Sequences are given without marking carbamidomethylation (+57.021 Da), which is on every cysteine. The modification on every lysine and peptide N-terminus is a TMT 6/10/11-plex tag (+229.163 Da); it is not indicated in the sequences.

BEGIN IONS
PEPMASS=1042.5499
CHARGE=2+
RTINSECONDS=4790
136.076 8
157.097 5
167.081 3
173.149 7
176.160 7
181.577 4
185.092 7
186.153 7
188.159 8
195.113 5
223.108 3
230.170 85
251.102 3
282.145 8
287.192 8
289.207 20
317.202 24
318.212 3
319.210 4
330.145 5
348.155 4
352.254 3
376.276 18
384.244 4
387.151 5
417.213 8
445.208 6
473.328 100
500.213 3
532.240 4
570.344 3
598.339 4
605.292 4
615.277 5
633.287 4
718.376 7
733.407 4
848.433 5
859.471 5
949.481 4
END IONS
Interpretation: SPPSYSTLYPSSDPK 99%
Formula: C89[13C]8H148N18[15N]2O30 | Monoisotopic mass: 2083.0879 Da | Share of listed intensity explained: 80% | Bond coverage: 7 of 14 | Protein match: Synaptopodin (Synpo, Q8CC35) | Organism: Mus musculus | Residues the ladder does not order: P2-S4, Y5-S6, L8-Y9, P10-D13
Annotated peaks: imm(Y) = 136.076, int. PS-CO = 157.097, int. PS-H2O = 167.081, int. PS = 185.092, int. PP = 195.113, int. SY-CO = 223.108, intact tag = 230.170, int. SY = 251.102, int. PPS = 282.145, a1+ = 289.207, b1+ = 317.202, int. PSY-H2O = 330.145, int. PSY = 348.155, y1+ = 376.276, int. PSSD = 387.151, int. PPSY = 445.208, y2+ = 473.328, int. PPSYS = 532.240, y3-H2O+ = 570.344, b4+ = 598.339, int. PPSYST = 633.287, b6+ = 848.433, y6+ = 859.471, b7+ = 949.481

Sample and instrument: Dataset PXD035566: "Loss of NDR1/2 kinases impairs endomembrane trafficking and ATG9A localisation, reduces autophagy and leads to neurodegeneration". Sample: Mus musculus. Conditions of this sample: strain: C57BL/6J background; material: hippocampus; time: postnatal day 20; extract: total proteome (phospho-enrichment flow-through), high-pH reversed-phase fraction; tmt mix: 5 control and 5 Ndr1/2 double knockout hippocampi; fraction: high-pH fraction 4. The protein sample was treated with trypsin for digestion. MS/MS on Orbitrap Eclipse, fragmentation by HCD.